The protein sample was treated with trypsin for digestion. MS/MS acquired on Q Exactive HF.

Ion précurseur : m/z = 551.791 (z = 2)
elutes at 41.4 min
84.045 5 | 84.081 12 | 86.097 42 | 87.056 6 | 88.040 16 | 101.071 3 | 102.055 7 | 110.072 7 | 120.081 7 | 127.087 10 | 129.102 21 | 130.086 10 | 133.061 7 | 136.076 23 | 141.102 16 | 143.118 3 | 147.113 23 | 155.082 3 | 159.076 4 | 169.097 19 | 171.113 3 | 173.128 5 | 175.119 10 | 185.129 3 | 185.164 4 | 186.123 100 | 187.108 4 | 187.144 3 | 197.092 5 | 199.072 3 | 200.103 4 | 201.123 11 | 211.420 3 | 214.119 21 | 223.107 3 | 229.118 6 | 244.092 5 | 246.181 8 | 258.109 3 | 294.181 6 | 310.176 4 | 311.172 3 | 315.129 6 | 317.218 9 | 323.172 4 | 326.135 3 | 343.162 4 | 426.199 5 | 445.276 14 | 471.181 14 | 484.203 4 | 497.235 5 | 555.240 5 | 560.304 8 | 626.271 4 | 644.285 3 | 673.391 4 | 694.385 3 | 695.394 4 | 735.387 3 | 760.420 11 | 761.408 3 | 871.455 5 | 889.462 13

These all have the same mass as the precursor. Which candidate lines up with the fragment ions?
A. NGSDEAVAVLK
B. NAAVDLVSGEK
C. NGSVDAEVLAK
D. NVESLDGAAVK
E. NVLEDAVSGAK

Option D: NVESLDGAAVK. For the b and y ions, the match counts are 1 for A, 1 for B, 1 for C, 10 for D and 3 for E.

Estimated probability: 99%
Peak identities: 147.113 (y1); 246.181 (y2); 317.218 (y3); 445.276 (y5); 560.304 (y6); 673.391 (y7); 760.420 (y8); 889.462 (y9); 214.119 (b2); 343.162 (b3); 129.102 (y1-H2O); 130.086 (y1-NH3); 871.455 (y9-H2O); 197.092 (b2-NH3); 326.135 (b3-NH3); 87.056 (a1); 186.123 (a2); 143.118 (int. AV-CO); 171.113 (int. AV); 173.128 (int. SL-CO); 200.103 (int. GAA); 201.123 (int. SL); 229.118 (int. VE); 244.092 (int. DGA); 315.129 (int. DGAA); 84.045 (imm E-H2O); 84.081 (imm K-NH3); 86.097 (imm L/I); 88.040 (imm D); 102.055 (imm E)